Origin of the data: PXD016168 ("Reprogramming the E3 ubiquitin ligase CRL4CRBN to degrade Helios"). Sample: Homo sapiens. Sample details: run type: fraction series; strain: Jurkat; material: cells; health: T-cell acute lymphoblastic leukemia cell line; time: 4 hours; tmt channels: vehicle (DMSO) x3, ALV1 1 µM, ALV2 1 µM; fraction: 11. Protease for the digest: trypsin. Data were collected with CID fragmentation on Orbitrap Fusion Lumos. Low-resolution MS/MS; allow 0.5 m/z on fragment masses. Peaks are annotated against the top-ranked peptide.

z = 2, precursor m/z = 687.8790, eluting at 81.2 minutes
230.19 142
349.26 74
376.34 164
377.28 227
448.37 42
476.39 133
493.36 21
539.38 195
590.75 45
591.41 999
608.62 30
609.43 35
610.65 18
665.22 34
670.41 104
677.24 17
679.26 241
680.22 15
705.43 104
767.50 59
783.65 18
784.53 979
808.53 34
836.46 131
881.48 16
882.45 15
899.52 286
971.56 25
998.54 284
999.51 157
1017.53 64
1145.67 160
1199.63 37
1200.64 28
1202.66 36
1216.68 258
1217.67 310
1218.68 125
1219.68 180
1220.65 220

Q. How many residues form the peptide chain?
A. 7 residues long.

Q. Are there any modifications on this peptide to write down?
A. Yes, the peptide is modified: a TMT 6/10/11-plex tag on the N-terminus and a TMT 6/10/11-plex tag on K7.

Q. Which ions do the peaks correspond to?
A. 349.26 (a1) | 376.34 (y1) | 377.28 (b1) | 448.37 (a2) | 476.39 (b2) | 539.38 (y2) | 591.41 (b3) | 670.41 (y3) | 705.43 (b4) | 767.50 (y4-NH3) | 784.53 (y4) | 808.53 (a5) | 836.46 (b5) | 881.48 (y5-H2O) | 899.52 (y5) | 971.56 (a6) | 998.54 (y6)

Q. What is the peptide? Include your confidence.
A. [TMT6plex]-FVDNMYK[TMT6plex] [0.99]